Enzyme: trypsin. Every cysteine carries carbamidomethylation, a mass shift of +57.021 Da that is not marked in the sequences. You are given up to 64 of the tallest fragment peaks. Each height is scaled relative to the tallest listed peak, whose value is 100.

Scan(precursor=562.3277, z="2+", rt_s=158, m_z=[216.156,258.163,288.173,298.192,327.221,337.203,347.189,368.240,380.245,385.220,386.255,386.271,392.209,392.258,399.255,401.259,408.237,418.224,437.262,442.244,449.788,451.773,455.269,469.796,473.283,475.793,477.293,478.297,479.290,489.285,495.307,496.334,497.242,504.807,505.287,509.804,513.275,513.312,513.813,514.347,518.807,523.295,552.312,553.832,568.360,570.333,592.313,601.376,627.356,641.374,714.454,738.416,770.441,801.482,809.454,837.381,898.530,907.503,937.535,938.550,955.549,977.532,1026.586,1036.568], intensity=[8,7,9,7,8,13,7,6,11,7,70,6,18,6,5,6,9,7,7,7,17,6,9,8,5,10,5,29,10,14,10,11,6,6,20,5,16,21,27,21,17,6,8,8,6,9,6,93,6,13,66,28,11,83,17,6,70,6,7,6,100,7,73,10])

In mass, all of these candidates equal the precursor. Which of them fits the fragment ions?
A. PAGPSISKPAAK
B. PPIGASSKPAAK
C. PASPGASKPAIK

Select A (PAGPSISKPAAK). Matches (b and y ions) = 9 for A, 5 for B and 4 for C.

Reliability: very high, 99%
Marked peaks:
505.287 → y_11-NH3++
523.295 → b_6
592.313 → b_7-H2O
601.376 → y_6
714.454 → y_7
738.416 → b_8
801.482 → y_8
898.530 → y_9
937.535 → y_10-H2O
955.549 → y_10
977.532 → b_11
1026.586 → y_11